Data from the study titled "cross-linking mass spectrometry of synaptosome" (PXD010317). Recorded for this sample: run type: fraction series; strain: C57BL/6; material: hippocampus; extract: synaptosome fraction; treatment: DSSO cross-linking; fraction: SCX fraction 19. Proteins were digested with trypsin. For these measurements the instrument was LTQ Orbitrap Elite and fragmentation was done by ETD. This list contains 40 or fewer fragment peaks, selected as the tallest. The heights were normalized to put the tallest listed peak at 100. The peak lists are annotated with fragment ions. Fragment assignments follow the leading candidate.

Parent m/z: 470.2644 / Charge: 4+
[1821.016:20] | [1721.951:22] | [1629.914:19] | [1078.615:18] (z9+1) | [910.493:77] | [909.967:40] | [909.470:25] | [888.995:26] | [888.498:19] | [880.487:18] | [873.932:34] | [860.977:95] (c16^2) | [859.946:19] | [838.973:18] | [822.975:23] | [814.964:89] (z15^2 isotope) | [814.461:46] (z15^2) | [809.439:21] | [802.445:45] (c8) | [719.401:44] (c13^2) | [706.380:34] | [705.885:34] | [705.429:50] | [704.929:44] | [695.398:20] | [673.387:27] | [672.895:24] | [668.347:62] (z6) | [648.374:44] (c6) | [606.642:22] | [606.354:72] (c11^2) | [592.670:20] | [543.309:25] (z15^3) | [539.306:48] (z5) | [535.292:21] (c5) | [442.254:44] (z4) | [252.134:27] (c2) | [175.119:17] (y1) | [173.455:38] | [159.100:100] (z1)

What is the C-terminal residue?
It is arginine (R).

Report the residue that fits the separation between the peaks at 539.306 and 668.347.
Gap of 129.041 observed, consistent with residue mass 129.043 for glutamate (E).

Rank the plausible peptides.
{"SFSPVLGPRPREPSPVR": 0.99}

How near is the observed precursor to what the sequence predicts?
Theoretical m/z = 470.2641, thus error = +0.7 ppm.

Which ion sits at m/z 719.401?
The peak at m/z 719.401 is c13^2: the first 13 residues (SFSPVLGPRPREP), charge 2+.

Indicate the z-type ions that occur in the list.
z1, z4, z5, z6 and z15.

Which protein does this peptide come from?
Palmitoyltransferase ZDHHC8 (Zdhhc8, Q5Y5T5), residues 521 to 537.